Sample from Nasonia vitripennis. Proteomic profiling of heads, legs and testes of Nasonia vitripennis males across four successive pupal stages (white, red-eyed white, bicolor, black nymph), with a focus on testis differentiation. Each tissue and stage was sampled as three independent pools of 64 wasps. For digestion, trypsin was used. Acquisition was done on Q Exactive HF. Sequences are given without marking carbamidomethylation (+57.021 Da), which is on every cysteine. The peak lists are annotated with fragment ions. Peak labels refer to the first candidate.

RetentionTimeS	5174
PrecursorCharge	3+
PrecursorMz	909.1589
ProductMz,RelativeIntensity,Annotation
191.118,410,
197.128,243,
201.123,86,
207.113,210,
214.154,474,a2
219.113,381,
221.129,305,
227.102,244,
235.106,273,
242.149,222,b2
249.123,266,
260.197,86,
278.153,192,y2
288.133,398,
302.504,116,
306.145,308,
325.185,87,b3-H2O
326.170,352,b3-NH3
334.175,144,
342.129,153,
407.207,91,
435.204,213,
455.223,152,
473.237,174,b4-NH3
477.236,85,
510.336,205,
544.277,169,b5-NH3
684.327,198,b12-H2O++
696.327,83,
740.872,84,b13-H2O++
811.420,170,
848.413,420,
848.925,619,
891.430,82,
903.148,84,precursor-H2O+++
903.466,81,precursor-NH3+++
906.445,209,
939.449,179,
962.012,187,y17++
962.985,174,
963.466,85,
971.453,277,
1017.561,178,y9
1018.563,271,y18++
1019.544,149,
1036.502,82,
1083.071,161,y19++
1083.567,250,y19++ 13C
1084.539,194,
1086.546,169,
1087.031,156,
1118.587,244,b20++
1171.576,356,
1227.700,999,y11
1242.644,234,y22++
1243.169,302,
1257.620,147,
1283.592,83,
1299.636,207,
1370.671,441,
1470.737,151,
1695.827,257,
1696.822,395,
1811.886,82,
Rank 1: QLTFAEISQETHLPIGEVELLVMK
Certainty: 0.90
Competing matches: n/a
Modifications: none | Formula: C123H201N29O38S | Monoisotopic mass: 2724.4408 Da | Precursor mass error: +5.2 ppm | Explained intensity: 32% | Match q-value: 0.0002 | Protein match: 26S proteasome non-ATPase regulatory subunit 13 (A0A7M7QNS7) | Species: Nasonia vitripennis | Measured neutral mass: 2724.455 Da | Order taken from the database: Q1-L2, T3-A5, S8-L13, P14-I15, G16-L20, L21-V22, M23-K24
Probable second peptide in the scan: AFSFVTFLDPEVAQSLCGEDHIIK, charge 3, m/z 908.46; its peaks: b2 219.113, y2 260.197, b3 306.145, y4 510.336, y8 971.453, y9 1084.539, y10 1171.576, y11 1299.636, y12 1370.671, y15 1695.827